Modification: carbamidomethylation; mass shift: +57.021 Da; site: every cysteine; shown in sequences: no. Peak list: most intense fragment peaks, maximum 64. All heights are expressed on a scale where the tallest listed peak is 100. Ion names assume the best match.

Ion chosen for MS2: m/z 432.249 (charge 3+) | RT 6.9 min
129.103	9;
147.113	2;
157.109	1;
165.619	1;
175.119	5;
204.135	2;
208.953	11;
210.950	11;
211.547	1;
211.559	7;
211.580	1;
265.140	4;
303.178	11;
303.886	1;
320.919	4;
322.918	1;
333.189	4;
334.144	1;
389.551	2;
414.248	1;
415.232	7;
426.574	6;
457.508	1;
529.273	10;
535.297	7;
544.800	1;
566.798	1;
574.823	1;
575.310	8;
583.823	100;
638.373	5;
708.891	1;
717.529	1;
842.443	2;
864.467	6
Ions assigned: 157.109 y1-H2O, 175.119 y1, 265.140 y4++, 303.178 y2, 389.551 y10+++, 426.574 p-NH3+++, 529.273 y4, 535.297 y9++, 574.823 y10-H2O++, 575.310 y10-NH3++, 583.823 y10++, 638.373 b6, 842.443 y7
Interpretation: KPARGQKPEQR, probability 99%
PTMs: none
Elemental formula: C54H95N21O16
Taxon: Homo sapiens

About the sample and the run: The sample derives from Homo sapiens. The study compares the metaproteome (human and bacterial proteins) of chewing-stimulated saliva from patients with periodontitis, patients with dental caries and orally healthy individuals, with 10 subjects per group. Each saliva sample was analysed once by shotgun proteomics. Conditions of this sample: material: stimulated saliva; extract: LysC and trypsin digest; method: nano-LC C18 reversed phase, Q Exactive HF, top12 DDA HCD. Digestion: trypsin. Fragmentation by HCD.